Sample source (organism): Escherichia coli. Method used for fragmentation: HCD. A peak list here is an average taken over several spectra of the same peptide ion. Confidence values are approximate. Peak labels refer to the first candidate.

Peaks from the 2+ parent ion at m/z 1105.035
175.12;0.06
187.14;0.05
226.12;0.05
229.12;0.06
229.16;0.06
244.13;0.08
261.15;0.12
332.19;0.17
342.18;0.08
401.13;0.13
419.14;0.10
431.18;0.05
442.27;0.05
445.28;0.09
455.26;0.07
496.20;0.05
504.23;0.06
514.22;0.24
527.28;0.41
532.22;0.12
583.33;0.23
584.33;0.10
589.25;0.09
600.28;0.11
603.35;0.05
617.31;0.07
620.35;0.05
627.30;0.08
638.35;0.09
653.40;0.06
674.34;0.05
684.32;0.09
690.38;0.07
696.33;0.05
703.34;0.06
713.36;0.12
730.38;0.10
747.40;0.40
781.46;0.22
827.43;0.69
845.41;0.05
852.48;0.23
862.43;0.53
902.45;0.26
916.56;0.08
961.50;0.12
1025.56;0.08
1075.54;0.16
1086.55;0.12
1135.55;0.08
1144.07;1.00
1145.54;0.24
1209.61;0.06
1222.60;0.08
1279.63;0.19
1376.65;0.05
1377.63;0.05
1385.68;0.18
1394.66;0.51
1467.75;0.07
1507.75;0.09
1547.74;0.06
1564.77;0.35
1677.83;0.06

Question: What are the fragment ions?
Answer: 261.15 is y2+, 332.19 is y3+, 445.28 is y4+, 603.35 is y6+, 690.38 is y7+, 747.40 is y8+, 862.43 is y9+, 961.50 is y10+, 1075.54 is y11+, 1222.60 is y12+, 1279.63 is y13+, 1394.66 is y14+, 1507.75 is y15+, 1564.77 is y16+, 1677.83 is y17+, 229.12 is b2+, 431.18 is b4+, 532.22 is b5+, 244.13 is y2-NH3+, 730.38 is y8-NH3+, 845.41 is y9-NH3+, 1376.65 is y14-H2O+, 1377.63 is y14-NH3+, 1547.74 is y16-NH3+, 514.22 is b5-H2O+, 627.30 is b6-H2O+, 684.32 is b7-H2O+, 504.23 is a5+, 419.14 is int. DSDT

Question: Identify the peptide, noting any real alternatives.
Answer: IDSDTLGLN[Deamidated]GFNVN[Deamidated]GSGTIANK (prob. 0.99)

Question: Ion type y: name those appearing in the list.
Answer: y2, y3, y4, y6, y7, y8, y9, y10, y11, y12, y13, y14, y15, y16 and y17.

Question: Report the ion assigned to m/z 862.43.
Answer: m/z 862.43 = y9+; the last 9 residues (NGSGTIANK), charge 1+.

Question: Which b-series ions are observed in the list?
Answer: b2, b4 and b5.